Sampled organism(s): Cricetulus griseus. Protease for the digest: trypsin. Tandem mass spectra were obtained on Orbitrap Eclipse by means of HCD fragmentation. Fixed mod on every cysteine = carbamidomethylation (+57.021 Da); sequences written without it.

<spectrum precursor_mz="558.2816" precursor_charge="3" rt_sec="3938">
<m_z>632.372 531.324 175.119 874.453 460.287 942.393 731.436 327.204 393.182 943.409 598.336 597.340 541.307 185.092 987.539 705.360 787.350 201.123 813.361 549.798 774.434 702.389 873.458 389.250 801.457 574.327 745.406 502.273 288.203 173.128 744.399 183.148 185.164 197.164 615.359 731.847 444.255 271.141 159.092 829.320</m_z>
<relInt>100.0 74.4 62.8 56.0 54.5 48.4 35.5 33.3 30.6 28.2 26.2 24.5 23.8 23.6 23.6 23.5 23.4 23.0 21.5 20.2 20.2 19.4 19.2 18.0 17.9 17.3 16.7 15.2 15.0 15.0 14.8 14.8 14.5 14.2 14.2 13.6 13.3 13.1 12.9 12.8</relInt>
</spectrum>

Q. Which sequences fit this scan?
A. LDSHSCLEVTAATLR
Est. probability: 99%

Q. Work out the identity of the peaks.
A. 175.119 y1 | 201.123 a2 | 288.203 y2 | 389.250 y3 | 460.287 y4 | 531.324 y5 | 632.372 y6 | 731.436 y7 | 813.361 b7 | 942.393 b8

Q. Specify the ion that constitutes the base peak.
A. You are looking at y6 at m/z 632.372, which corresponds to the last 6 residues (TAATLR), charge 1+.